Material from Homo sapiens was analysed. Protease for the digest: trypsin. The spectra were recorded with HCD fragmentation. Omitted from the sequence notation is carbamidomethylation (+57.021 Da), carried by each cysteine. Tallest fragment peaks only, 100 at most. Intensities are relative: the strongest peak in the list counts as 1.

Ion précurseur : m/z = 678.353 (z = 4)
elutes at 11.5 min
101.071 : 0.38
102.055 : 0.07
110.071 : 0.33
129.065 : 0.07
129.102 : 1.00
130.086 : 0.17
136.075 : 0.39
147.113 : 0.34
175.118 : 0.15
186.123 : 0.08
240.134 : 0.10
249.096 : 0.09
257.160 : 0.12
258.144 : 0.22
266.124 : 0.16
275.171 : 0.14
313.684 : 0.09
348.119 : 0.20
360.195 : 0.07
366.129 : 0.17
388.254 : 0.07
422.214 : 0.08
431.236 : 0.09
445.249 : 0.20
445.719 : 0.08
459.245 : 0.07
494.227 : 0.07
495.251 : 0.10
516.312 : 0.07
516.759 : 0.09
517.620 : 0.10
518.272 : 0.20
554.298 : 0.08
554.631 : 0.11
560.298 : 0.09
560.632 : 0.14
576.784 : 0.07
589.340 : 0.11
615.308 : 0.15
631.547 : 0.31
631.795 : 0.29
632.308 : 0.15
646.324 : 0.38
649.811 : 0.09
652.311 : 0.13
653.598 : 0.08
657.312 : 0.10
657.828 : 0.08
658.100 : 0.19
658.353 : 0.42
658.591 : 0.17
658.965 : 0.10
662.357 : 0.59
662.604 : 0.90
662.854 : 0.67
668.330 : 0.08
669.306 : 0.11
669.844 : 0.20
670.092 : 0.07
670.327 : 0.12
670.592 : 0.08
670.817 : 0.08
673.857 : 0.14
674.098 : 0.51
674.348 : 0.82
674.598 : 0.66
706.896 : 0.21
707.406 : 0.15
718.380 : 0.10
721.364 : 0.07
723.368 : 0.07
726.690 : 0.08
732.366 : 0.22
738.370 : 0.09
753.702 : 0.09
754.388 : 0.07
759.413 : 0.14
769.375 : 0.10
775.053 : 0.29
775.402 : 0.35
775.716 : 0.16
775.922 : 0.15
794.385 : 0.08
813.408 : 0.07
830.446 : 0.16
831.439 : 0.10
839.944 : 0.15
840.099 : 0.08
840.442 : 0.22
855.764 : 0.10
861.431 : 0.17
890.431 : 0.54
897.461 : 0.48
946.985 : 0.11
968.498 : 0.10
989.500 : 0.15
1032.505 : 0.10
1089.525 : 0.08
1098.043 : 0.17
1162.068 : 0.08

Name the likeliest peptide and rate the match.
{"KGKQTM[+15.9949]QVDEHARPQTTLEQLQK": "99%"}

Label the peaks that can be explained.
129.10 = y1-H2O | 674.35 = y17+++ | 662.85 = y11-NH3++ | 674.10 = precursor-NH3++++ | 897.46 = y15++ | 101.07 = Imm-Q | 646.32 = y22++++ | 147.11 = y1 | 110.07 = Imm-H | 775.05 = b20+++ | 840.44 = y14++ isotope | 258.14 = y2-NH3 | 732.37 = b19+++ | 706.90 = y12++ | 130.09 = y1-NH3 | 1098.04 = b19++ | 861.43 = y22+++ | 839.94 = y14++ | 560.63 = y14+++ isotope | 275.17 = y2 | 673.86 = precursor-H2O++++ | 257.16 = y2-H2O | 946.99 = y16++ | 831.44 = y14-NH3++ | 1032.51 = b9 | 516.76 = b9++ | 560.30 = y14+++ | 649.81 = b11++ | 1089.53 = b19-NH3++ | 186.12 = b2 | 1162.07 = b20++ | 102.06 = Imm-E | 516.31 = y4 | 459.25 = b8++ | 723.37 = y18+++ | 388.25 = y3